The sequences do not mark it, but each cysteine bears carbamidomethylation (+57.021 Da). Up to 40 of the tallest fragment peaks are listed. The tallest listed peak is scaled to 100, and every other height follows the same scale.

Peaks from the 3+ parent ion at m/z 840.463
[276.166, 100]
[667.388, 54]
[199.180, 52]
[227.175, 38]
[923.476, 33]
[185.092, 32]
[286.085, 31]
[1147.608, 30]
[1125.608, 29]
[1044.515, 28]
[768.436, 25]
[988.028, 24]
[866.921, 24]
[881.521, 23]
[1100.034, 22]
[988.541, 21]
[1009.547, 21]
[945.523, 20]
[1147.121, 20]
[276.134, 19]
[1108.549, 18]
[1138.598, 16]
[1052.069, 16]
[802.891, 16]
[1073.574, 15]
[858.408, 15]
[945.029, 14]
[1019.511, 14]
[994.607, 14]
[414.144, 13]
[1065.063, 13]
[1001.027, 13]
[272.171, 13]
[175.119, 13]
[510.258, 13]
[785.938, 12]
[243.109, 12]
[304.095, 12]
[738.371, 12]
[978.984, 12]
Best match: ILFQEFK[Carbamyl]QRYEILTPNAIPR (0.90)
Mods: carbamylation on K7
Chemical formula: C117H183N31O31
Theoretical neutral mass: 2518.3696 Da
Explained intensity: 39%
Cleavages seen: 11 of 19
Protein match: Myosin motor domain-containing protein (DPMN_026642, A0A9D4RDQ0)
Measured neutral mass: 2518.367 Da
Ion assignments:
- y1 +R, 175.12
- y2 +P, 272.17
- y6, 667.39
- y7 +T, 768.44
- y8 +L, 881.52
- y9 +I, 994.61
- y13^2, 785.94
- y15^2 +FK[Carbamyl], 945.03
- y16^2 +E, 1009.55
- y17^2 +Q, 1073.57
- b2 +IL, 227.18
- y16-17^2, 1001.03
- y17-17^2, 1065.06
- y18-17^2, 1138.60
- a2, 199.18
- y15^2 isotope, 945.52

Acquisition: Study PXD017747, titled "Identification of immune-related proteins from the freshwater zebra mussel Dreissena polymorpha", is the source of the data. The sample comes from Dreissena polymorpha. Enzyme used for proteolysis: trypsin. Acquisition was done on Q Exactive HF.